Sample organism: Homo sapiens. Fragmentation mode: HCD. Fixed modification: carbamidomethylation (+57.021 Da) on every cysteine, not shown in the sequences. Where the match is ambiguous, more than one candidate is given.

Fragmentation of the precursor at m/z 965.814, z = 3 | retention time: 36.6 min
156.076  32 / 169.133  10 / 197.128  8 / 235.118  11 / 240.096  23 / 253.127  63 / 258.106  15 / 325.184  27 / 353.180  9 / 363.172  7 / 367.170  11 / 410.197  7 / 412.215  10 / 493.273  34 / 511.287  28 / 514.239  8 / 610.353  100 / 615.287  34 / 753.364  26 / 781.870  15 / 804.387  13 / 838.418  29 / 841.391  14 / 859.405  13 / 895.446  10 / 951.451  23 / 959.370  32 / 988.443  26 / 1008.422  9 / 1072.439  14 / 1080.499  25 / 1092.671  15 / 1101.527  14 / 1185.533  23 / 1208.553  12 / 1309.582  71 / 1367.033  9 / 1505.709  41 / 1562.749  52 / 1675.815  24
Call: PVQSVVPEMEESGAQLLLEMLTFNPH, 0.99
Mods: none | Chemical formula: C128H203N31O41S2 | Calculated mass: 2894.4194 Da | Bonds covered: 13 of 25 | Protein: Cyclin-dependent kinase 4 (CDK4, P11802) | Observed mass: 2894.420 Da
Peak labels:
* 156.08 = y1
* 169.13 = a2
* 197.13 = b2
* 235.12 = y2-H2O
* 253.13 = y2
* 325.18 = b3
* 367.17 = y3
* 412.22 = b4
* 493.27 = b5-H2O
* 511.29 = b5
* 514.24 = y4
* 610.35 = b6
* 615.29 = y5
* 841.39 = y7-H2O
* 859.41 = y7
* 988.44 = y8
* 1101.53 = y9
* 1208.55 = b11-NH3